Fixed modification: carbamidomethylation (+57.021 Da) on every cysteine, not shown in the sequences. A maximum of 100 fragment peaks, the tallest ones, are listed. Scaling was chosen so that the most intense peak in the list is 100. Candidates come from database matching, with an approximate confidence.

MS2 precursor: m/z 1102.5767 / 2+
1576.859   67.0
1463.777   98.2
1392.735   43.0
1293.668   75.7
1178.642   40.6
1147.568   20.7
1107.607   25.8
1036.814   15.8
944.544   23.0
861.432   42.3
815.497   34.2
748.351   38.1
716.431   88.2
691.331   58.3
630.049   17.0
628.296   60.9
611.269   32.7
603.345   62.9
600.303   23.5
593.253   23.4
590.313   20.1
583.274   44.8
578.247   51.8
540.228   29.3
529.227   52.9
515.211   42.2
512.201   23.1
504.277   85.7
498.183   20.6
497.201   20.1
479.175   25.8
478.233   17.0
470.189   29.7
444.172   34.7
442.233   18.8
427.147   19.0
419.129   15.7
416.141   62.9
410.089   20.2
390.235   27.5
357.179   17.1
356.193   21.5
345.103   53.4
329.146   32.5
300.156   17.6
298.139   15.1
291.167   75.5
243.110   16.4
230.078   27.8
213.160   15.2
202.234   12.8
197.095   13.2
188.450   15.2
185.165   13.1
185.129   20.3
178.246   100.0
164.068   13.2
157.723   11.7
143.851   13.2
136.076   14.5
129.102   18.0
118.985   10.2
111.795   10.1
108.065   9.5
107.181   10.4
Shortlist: {"LADNDVIAVDAYEVLVNVSGK": 0.99}
Calculated mass: 2203.1372 Da | Intensity explained: 62% | Bond coverage: 16 of 20 | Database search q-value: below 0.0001 | Precursor neutral mass: 2203.139 Da | Residues whose order the peaks leave open: L1-A2, N4-D5, S19-K21
Fragment annotation: y3 291.17, y4 390.24, y5 504.28, y6 603.35, y7 716.43, y8 815.50, y9 944.54, y10 1107.61, y11 1178.64, y12 1293.67, y13 1392.74, y14 1463.78, y15 1576.86, b2 185.13, b3 300.16, b5 529.23, b6 628.30, y1-H2O 129.10, b5-NH3 512.20, b6-NH3 611.27, a6 600.30, int VI-CO 185.17, int VI 213.16, int DN 230.08, int NDV 329.15, int DND 345.10, int AVDA 357.18, int ADND 416.14, int NDVI 442.23, int DNDV 444.17, int DAYE 479.18, imm(Y) 136.08

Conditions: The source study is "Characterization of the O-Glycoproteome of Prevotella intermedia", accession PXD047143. Taxonomy: Prevotella intermedia ATCC 25611 = DSM 20706. Conditions of this sample: strain: ATCC 25611. The protease used was trypsin. Tandem mass spectra were obtained on Orbitrap Fusion Lumos.